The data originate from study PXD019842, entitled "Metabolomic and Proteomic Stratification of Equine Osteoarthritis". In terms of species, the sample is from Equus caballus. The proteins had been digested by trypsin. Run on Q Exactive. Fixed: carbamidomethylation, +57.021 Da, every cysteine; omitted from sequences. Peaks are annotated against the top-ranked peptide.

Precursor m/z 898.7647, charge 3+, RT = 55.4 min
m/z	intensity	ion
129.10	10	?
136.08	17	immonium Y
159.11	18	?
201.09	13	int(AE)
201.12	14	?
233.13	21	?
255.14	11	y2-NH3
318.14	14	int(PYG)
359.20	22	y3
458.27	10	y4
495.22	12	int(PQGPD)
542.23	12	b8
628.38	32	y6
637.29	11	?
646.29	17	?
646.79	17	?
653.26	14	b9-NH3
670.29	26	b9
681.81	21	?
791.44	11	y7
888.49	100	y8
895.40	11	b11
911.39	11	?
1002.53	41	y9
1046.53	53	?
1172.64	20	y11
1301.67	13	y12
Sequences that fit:
1. AGGGGAGNQPQGPDASAEGLNPYGLVSPR | 90%
Chemical formula: C113H176N36O41
Monoisotopic mass: 2693.2794 Da
Source protein: FERM domain containing kindlin 3 (FERMT3, A0A5F5PTW4)
Observed mass: 2693.272 Da
Residues whose order the peaks leave open: A1-N8, P10-Q11, G12-A17, G19-L20, G24-L25, S27-R29